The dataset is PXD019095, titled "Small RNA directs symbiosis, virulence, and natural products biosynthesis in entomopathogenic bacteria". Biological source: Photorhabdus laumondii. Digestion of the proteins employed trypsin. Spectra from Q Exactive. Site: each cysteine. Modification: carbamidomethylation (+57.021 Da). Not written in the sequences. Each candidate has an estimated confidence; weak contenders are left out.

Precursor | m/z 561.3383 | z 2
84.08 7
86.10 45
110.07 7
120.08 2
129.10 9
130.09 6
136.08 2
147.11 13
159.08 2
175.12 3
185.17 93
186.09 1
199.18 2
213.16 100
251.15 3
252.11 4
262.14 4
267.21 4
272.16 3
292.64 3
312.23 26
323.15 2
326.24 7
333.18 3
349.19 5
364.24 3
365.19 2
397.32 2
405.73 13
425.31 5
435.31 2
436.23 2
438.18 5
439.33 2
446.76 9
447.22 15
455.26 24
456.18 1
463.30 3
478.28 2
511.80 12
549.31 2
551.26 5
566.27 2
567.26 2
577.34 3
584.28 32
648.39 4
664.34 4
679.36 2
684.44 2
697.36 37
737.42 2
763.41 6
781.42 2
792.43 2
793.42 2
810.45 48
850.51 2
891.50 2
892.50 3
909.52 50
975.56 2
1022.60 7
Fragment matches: y1+ +K = 147.11, y2+ +D = 262.14, y3+ +A = 333.18, y4+ +N = 447.22, y5+ +H = 584.28, y5++ = 292.64, y6+ +L = 697.36, y6++ = 349.19, y7+ +L = 810.45, y7++ = 405.73, y8+ +V = 909.52, y8++ = 455.26, y9+ +L = 1022.60, y9++ = 511.80, b2+ +VL = 213.16, b3+ +V = 312.23, b4+ +L = 425.31, b9+ = 975.56, y1-H2O+ = 129.10, y1-NH3+ = 130.09, y5-H2O+ = 566.27, y6-H2O+ = 679.36, y7-H2O+ = 792.43, y7-NH3+ = 793.42, y8-H2O+ = 891.50, a2+ = 185.17, a4+ = 397.32, internal-NA = 186.09, internal-LH = 251.15, internal-HN = 252.11, internal-HNA = 323.15, internal-LVL = 326.24, internal-LLH = 364.24, internal-LHN = 365.19, internal-LHNA = 436.23, internal-HNAD = 438.18, internal-LVLL = 439.33, internal-VLLH = 463.30, internal-LLHN = 478.28, immonium K-NH3 = 84.08, immonium L/I = 86.10, immonium H = 110.07
Proposed peptide: VLVLLHNADK - 0.99
Mods: none; Explained intensity: 90%; Bonds covered: 9 of 9; From protein: ABC transporter substrate-binding protein (GPY51_13935, A0A6L9JQ15); Residues whose order the peaks leave open: none